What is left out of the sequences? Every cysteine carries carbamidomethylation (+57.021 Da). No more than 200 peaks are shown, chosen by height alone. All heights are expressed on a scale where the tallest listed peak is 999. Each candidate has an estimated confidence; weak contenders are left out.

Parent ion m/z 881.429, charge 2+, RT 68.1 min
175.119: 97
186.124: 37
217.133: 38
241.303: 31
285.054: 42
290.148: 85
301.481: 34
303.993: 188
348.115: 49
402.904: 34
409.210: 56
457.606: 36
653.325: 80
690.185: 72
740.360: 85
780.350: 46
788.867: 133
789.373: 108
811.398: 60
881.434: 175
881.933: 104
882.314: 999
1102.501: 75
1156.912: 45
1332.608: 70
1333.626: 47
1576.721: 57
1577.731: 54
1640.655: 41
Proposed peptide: GKPFTEYQASPFFDK
Confidence: 0.99
Explained intensity: 26%
Bond coverage: 6 of 14
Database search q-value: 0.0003
Protein match: Rhodopsin kinase grk7a (grk7a, Q49HM9)
Position in protein: 155-169
Species: Danio rerio
Observed mass: 1760.843 Da
Order not shown by the fragments: G1-K2, P3-F4, T5-Q8, P11-F12, F13-K15
Assignments: y13^2 = 788.867 | y13^2 isotope = 789.373 | y6 = 740.360 | y5 = 653.325 | y11 = 1332.608 | y7 = 811.398 | y13 = 1576.721 | y3 = 409.210 | y13 isotope = 1577.731 | y13-NH3^2 = 780.350 | b2 = 186.124

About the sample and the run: The analysed material came from Danio rerio. The sample: material: photoreceptor outer segments (retina); genotype: bbs1 knockout; time: adult, 5 months; extract: sucrose gradient enriched outer segments. Digest: trypsin. The peptide ions were fragmented by HCD; the mass spectrometer was Q Exactive HF.